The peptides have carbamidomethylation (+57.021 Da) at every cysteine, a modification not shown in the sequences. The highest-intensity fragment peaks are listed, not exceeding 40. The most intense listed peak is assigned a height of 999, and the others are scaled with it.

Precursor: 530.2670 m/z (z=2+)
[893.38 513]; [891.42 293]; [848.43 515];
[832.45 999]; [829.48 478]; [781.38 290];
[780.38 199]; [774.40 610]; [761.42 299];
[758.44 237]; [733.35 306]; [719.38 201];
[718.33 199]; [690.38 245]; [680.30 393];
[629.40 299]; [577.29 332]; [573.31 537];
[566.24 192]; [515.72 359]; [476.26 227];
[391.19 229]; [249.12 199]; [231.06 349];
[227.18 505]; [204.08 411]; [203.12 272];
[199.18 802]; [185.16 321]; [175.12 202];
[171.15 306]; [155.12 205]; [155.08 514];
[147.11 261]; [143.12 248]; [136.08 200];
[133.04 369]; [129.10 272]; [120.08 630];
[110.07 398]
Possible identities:
1. DDAELQQLK, probability 0.90
Modified residues: none
Chemical formula: C44H74N12O18
Monoisotopic mass: 1058.5244 Da
Error: -4.7 ppm
Bonds covered: 4 of 8
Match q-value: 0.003
Residues the ladder does not order: L5-L8
Matched peaks: 129.10 (y1-H2O) | 147.11 (y1) | 231.06 (b2) | 629.40 (y5) | 758.44 (y6) | 829.48 (y7)
Apparently also in the isolation window: ILAALSGQASK, 2+, precursor 529.81. Ions: 227.18 (b2) | 577.29 (y6) | 690.38 (y7) | 761.42 (y8) | 832.45 (y9)

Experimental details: Organism: Scophthalmus maximus. Sample details: material: liver lipid droplets; time: 48 hours post-injection; treatment: PBS injection (control). The proteins were cleaved with trypsin. Run on Q Exactive HF, fragmented with HCD.